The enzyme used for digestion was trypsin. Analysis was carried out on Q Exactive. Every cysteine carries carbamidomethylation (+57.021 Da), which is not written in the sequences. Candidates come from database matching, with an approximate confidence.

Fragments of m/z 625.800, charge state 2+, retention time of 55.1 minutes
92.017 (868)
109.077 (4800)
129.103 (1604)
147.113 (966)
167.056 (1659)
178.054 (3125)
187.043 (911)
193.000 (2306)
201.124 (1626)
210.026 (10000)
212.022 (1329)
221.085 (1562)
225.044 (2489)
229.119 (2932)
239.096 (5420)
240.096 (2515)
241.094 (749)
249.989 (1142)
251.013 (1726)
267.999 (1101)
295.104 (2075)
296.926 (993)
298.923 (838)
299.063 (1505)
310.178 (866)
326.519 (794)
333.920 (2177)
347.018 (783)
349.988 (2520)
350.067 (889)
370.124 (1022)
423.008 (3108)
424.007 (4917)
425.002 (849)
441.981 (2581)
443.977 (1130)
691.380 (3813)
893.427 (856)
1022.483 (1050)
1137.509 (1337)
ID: LDESDPNAVYK - 99%
Share of listed intensity explained: 17%
Cleavages seen: 5 of 10
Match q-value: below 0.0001
Explained peaks: 129.103: y1-H2O, 147.113: y1, 201.124: a2, 229.119: b2, 310.178: y2, 691.380: y6, 1022.483: y9, 1137.509: y10